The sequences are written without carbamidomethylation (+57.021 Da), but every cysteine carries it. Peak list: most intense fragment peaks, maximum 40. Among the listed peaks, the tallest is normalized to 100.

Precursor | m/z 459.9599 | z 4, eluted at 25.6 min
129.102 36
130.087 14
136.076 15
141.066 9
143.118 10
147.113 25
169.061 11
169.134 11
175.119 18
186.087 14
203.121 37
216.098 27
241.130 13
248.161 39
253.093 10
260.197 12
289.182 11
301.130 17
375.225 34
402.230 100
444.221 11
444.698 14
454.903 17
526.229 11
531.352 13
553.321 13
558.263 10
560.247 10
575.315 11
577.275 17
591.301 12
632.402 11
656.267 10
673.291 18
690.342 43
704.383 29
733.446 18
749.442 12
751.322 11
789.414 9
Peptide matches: {"TREGNDLYHEMQDTK": 0.99}
Molecular formula: C75H117N23O29S
Precursor mass error: -0.2 ppm
Explained intensity: 30%
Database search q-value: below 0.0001
Organism: Myxococcus xanthus
Matched peaks:
mz,ion
129.102,y1-H2O
130.087,y1-NH3
136.076,imm(Y)
147.113,y1
241.130,b2-NH3
248.161,y2
444.221,b4
444.698,y7²⁺
526.229,y8²⁺
558.263,b5
656.267,b6-NH3
673.291,b6
751.322,y6

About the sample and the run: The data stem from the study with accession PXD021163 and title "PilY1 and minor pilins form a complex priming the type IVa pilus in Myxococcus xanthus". The sample analysed here came from Myxococcus xanthus DK 1622. Sample conditions: strain: DK1622 derivative. Digestion enzyme: trypsin. MS/MS acquired on Q Exactive.